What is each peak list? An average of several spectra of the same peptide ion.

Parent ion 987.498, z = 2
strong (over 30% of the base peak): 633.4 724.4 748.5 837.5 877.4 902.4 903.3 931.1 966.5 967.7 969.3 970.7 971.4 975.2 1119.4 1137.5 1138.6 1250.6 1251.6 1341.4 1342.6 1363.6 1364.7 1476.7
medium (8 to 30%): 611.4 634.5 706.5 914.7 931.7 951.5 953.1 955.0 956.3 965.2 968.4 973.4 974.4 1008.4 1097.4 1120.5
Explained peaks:
m/z 633.4: y5
m/z 748.5: y6
m/z 877.4: y7
m/z 1008.4: y8
m/z 1137.5: y9
m/z 1250.6: y10
m/z 1363.6: y11
m/z 1476.7: y12
m/z 902.4: y15++
m/z 931.1: y16++
m/z 611.4: b6
m/z 724.4: b7
m/z 837.5: b8
m/z 966.5: b9
m/z 914.7: b16++
m/z 706.5: b7-H2O
m/z 634.5: y5 isotope
m/z 1138.6: y9 isotope
m/z 1251.6: y10 isotope
m/z 1364.7: y11 isotope
Rank 1: IGPTELLIEMEDWKGDK [very high]
Modified residues: none | Theoretical neutral mass: 1972.9816 Da | Share of listed intensity explained: 59% | Cleavages seen: 11 of 16

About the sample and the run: The sample material stems from Rattus norvegicus. Fragmented by CID. MS2 resolution: low (0.5 m/z tolerance).